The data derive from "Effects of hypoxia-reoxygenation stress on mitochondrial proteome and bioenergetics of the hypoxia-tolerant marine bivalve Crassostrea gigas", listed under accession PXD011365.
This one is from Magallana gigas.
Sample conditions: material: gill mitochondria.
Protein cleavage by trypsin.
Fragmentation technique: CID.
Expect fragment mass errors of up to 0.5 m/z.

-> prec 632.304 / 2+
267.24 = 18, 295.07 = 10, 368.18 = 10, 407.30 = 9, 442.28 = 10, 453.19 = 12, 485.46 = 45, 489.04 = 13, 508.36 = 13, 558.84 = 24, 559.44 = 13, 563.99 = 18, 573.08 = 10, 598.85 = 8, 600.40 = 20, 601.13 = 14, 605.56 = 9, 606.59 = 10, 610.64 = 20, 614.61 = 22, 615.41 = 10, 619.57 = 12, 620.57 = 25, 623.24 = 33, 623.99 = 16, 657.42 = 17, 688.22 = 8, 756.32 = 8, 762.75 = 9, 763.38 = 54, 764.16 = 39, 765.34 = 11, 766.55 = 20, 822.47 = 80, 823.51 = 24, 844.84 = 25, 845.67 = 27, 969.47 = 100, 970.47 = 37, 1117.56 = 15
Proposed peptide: FFM[Oxidation]GEQTFLK (prob. 0.99)
Chemical formula: C60H86N12O16S
Theoretical neutral mass: 1262.6005 Da
Share of listed intensity explained: 49%
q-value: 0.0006
Order not shown by the fragments: G4-Q6, F8-L9
Fragment assignments:
- y3 +FLK, 407.30
- y4 +T, 508.36
- y7 +GEQ, 822.47
- y8 +M[Oxidation], 969.47
- y8^2+, 485.46
- y9^2+ +F, 558.84
- b2 +FF, 295.07
- b3 +M[Oxidation], 442.28
- b6 +GEQ, 756.32
- b9 +TFL, 1117.56
- a2, 267.24
- p-H2O^2+, 623.24
- y7 isotope, 823.51
- y8 isotope, 970.47